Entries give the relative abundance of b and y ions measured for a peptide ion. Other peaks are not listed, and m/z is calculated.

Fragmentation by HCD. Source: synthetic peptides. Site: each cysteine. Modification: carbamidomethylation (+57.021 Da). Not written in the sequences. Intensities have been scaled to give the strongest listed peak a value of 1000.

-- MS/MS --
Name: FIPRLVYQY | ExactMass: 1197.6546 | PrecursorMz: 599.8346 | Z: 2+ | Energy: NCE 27
| mass/charge | relative abundance | label |
| --- | --- | --- |
| 182.081 | 130 | y1 |
| 261.160 | 160 | b2 |
| 310.140 | 50 | y2 |
| 469.758 | 110 | y7^2+ |
| 473.203 | 40 | y3 |
| 509.298 | 10 | b8^2+ |
| 627.398 | 10 | b5 |
| 726.466 | 130 | b6 |
| 889.529 | 190 | b7 |
| 938.509 | 1000 | y7 |
| 1017.588 | 140 | b8 |

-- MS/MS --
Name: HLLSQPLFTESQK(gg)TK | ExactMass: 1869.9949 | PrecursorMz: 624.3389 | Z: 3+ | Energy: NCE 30
| mass/charge | relative abundance | label |
| --- | --- | --- |
| 147.113 | 60 | y1 |
| 248.160 | 40 | y2 |
| 251.150 | 140 | b2 |
| 290.166 | 60 | b5^2+ |
| 338.692 | 300 | b6^2+ |
| 364.234 | 50 | b3 |
| 395.235 | 90 | b7^2+ |
| 451.266 | 40 | b4 |
| 468.769 | 50 | b8^2+ |
| 490.298 | 110 | y3 |
| 519.293 | 30 | b9^2+ |
| 541.777 | 50 | y8^2+ |
| 579.325 | 1000 | b5 |
| 618.357 | 120 | y4 |
| 646.846 | 50 | y10^2+ |
| 676.378 | 30 | b6 |
| 705.389 | 280 | y5 |
| 789.462 | 270 | b7 |
| 812.428 | 20 | b13^2+ |
| 834.432 | 230 | y6 |
| 935.479 | 420 | y7 |
| 1082.548 | 420 | y8 |
| 1195.632 | 20 | y9 |
| 1292.684 | 20 | y10 |

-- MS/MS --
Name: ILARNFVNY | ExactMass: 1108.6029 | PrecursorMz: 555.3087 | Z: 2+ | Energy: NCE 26
| mass/charge | relative abundance | label |
| --- | --- | --- |
| 182.081 | 230 | y1 |
| 227.175 | 160 | b2 |
| 296.124 | 440 | y2 |
| 358.216 | 70 | b6^2+ |
| 395.193 | 20 | y3 |
| 407.750 | 50 | b7^2+ |
| 454.314 | 30 | b4 |
| 464.772 | 110 | b8^2+ |
| 568.357 | 30 | b5 |
| 715.425 | 270 | b6 |
| 812.405 | 30 | y6 |
| 814.493 | 1000 | b7 |
| 883.442 | 370 | y7 |
| 928.536 | 350 | b8 |
| 996.526 | 100 | y8 |

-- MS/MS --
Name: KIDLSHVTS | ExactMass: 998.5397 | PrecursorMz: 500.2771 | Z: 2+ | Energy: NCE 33
| mass/charge | relative abundance | label |
| --- | --- | --- |
| 106.050 | 37 | y1 |
| 207.098 | 481 | y2 |
| 242.186 | 111 | b2 |
| 347.698 | 870 | b6^2+ |
| 357.213 | 74 | b3 |
| 397.232 | 130 | b7^2+ |
| 443.225 | 148 | y4 |
| 447.756 | 222 | b8^2+ |
| 470.297 | 56 | b4 |
| 530.257 | 93 | y5 |
| 557.329 | 241 | b5 |
| 643.341 | 74 | y6 |
| 694.388 | 1000 | b6 |
| 758.368 | 259 | y7 |
| 793.457 | 167 | b7 |
| 871.452 | 167 | y8 |

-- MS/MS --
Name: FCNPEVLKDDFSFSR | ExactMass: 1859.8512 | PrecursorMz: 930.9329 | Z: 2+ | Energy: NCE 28
| mass/charge | relative abundance | label |
| --- | --- | --- |
| 175.119 | 70 | y1 |
| 262.151 | 30 | y2 |
| 308.106 | 440 | b2 |
| 409.219 | 50 | y3 |
| 422.149 | 220 | b3 |
| 496.251 | 60 | y4 |
| 607.314 | 30 | y10^2+ |
| 643.320 | 290 | y5 |
| 648.245 | 110 | b5 |
| 671.836 | 30 | y11^2+ |
| 720.362 | 1000 | y12^2+ |
| 747.313 | 150 | b6 |
| 758.347 | 210 | y6 |
| 777.383 | 720 | y13^2+ |
| 857.399 | 220 | y14^2+ |
| 860.397 | 80 | b7 |
| 873.374 | 370 | y7 |
| 1001.469 | 450 | y8 |
| 1103.519 | 60 | b9 |
| 1114.553 | 610 | y9 |
| 1213.621 | 250 | y10 |
| 1218.546 | 130 | b10 |
| 1342.664 | 100 | y11 |
| 1439.717 | 680 | y12 |
| 1553.759 | 200 | y13 |

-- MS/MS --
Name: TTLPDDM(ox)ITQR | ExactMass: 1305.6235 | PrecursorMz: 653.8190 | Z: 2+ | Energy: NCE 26
| mass/charge | relative abundance | label |
| --- | --- | --- |
| 175.119 | 20 | y1 |
| 203.103 | 120 | b2 |
| 303.178 | 10 | y2 |
| 316.187 | 20 | b3 |
| 404.225 | 40 | y3 |
| 496.229 | 1000 | y8^2+ |
| 517.309 | 10 | y4 |
| 552.771 | 400 | y9^2+ |
| 664.345 | 30 | y5 |
| 779.372 | 50 | y6 |
| 894.399 | 70 | y7 |
| 991.451 | 940 | y8 |
| 1104.535 | 80 | y9 |

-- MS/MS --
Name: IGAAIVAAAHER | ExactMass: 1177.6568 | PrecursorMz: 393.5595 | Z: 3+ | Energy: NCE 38
| mass/charge | relative abundance | label |
| --- | --- | --- |
| 171.113 | 688 | b2 |
| 175.119 | 725 | y1 |
| 221.114 | 150 | y3^2+ |
| 242.150 | 300 | b3 |
| 256.632 | 100 | y4^2+ |
| 292.151 | 137 | y5^2+ |
| 304.162 | 200 | y2 |
| 313.187 | 312 | b4 |
| 327.670 | 175 | y6^2+ |
| 377.204 | 62 | y7^2+ |
| 426.271 | 25 | b5 |
| 441.220 | 213 | y3 |
| 512.258 | 288 | y4 |
| 583.295 | 462 | y5 |
| 654.332 | 1000 | y6 |
| 753.400 | 750 | y7 |
| 866.484 | 100 | y8 |
| 937.521 | 38 | y9 |

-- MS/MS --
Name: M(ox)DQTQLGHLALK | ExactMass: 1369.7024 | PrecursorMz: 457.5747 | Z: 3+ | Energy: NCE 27
| mass/charge | relative abundance | label |
| --- | --- | --- |
| 147.113 | 567 | y1 |
| 260.197 | 162 | y2 |
| 263.070 | 270 | b2 |
| 291.192 | 257 | y5^2+ |
| 319.703 | 406 | y6^2+ |
| 331.234 | 243 | y3 |
| 376.245 | 459 | y7^2+ |
| 391.128 | 216 | b3 |
| 440.274 | 149 | y8^2+ |
| 444.318 | 338 | y4 |
| 464.203 | 149 | b8^2+ |
| 490.798 | 676 | y9^2+ |
| 492.176 | 122 | b4 |
| 520.745 | 81 | b9^2+ |
| 554.827 | 162 | y10^2+ |
| 612.341 | 378 | y11^2+ |
| 620.234 | 108 | b5 |
| 638.398 | 1000 | y6 |
| 751.482 | 527 | y7 |
| 879.541 | 95 | y8 |
| 980.589 | 108 | y9 |

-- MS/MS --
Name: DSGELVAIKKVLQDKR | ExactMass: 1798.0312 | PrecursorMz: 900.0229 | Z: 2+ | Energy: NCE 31
| mass/charge | relative abundance | label |
| --- | --- | --- |
| 175.119 | 233 | y1 |
| 303.214 | 1000 | y2 |
| 389.130 | 333 | b4 |
| 418.241 | 33 | y3 |
| 502.214 | 333 | b5 |
| 546.299 | 67 | y4 |
| 564.367 | 33 | y9^2+ |
| 599.885 | 200 | y10^2+ |
| 601.283 | 167 | b6 |
| 649.419 | 133 | y11^2+ |
| 659.383 | 167 | y5 |
| 672.320 | 233 | b7 |
| 705.961 | 167 | y12^2+ |
| 758.452 | 233 | y6 |
| 785.404 | 67 | b8 |
| 798.993 | 67 | y14^2+ |
| 842.509 | 267 | y15^2+ |
| 886.547 | 400 | y7 |
| 1014.642 | 500 | y8 |
| 1041.594 | 67 | b10 |
| 1127.726 | 267 | y9 |
| 1140.662 | 100 | b11 |
| 1198.763 | 633 | y10 |
| 1253.746 | 33 | b12 |
| 1297.831 | 200 | y11 |
| 1381.805 | 33 | b13 |
| 1410.916 | 67 | y12 |
| 1496.832 | 233 | b14 |

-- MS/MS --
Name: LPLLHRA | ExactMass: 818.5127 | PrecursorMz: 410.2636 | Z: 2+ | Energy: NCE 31
| mass/charge | relative abundance | label |
| --- | --- | --- |
| 211.144 | 370 | b2 |
| 246.156 | 50 | y2 |
| 305.195 | 90 | y5^2+ |
| 324.228 | 60 | b3 |
| 353.722 | 690 | y6^2+ |
| 383.215 | 340 | y3 |
| 496.299 | 1000 | y4 |
| 609.383 | 840 | y5 |
| 706.436 | 410 | y6 |

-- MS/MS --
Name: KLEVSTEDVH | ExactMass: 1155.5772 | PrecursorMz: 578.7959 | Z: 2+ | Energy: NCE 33
| mass/charge | relative abundance | label |
| --- | --- | --- |
| 156.077 | 1000 | y1 |
| 242.186 | 50 | b2 |
| 255.145 | 110 | y2 |
| 370.172 | 40 | y3 |
| 371.229 | 40 | b3 |
| 470.297 | 30 | b4 |
| 499.215 | 30 | y4 |
| 600.262 | 40 | y5 |
| 687.294 | 70 | y6 |
| 786.363 | 50 | y7 |
| 902.447 | 70 | b8 |
| 915.405 | 70 | y8 |
| 1001.515 | 40 | b9 |
| 1028.490 | 50 | y9 |

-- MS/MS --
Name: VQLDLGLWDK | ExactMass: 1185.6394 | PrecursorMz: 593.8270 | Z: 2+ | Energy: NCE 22
| mass/charge | relative abundance | label |
| --- | --- | --- |
| 147.113 | 10 | y1 |
| 228.134 | 610 | b2 |
| 262.140 | 30 | y2 |
| 341.218 | 100 | b3 |
| 448.219 | 50 | y3 |
| 456.245 | 40 | b4 |
| 544.293 | 140 | y9^2+ |
| 561.303 | 20 | y4 |
| 569.329 | 40 | b5 |
| 618.325 | 130 | y5 |
| 626.351 | 10 | b6 |
| 731.409 | 90 | y6 |
| 739.435 | 20 | b7 |
| 846.436 | 250 | y7 |
| 925.514 | 20 | b8 |
| 959.520 | 1000 | y8 |
| 1040.541 | 10 | b9 |
| 1087.578 | 40 | y9 |

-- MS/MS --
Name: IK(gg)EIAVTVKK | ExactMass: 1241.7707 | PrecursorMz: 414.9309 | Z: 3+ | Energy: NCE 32
| mass/charge | relative abundance | label |
| --- | --- | --- |
| 147.113 | 120 | y1 |
| 238.166 | 130 | y4^2+ |
| 243.140 | 50 | b3^2+ |
| 275.208 | 530 | y2 |
| 287.700 | 70 | y5^2+ |
| 323.218 | 30 | y6^2+ |
| 335.200 | 10 | b5^2+ |
| 356.229 | 90 | b2 |
| 374.276 | 230 | y3 |
| 444.282 | 20 | y8^2+ |
| 475.324 | 1000 | y4 |
| 485.272 | 370 | b3 |
| 565.351 | 50 | y9^2+ |
| 574.392 | 370 | y5 |
| 598.356 | 280 | b4 |
| 645.429 | 220 | y6 |
| 669.393 | 390 | b5 |
| 758.513 | 40 | y7 |
| 768.461 | 30 | b6 |
| 887.556 | 40 | y8 |

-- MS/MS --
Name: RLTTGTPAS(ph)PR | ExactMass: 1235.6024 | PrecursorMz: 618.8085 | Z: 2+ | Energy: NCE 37
| mass/charge | relative abundance | label |
| --- | --- | --- |
| 175.119 | 290 | y1 |
| 270.192 | 30 | b2 |
| 272.172 | 1000 | y2 |
| 371.240 | 20 | b3 |
| 529.309 | 50 | b5 |
| 630.357 | 330 | b6 |
| 798.447 | 60 | b8 |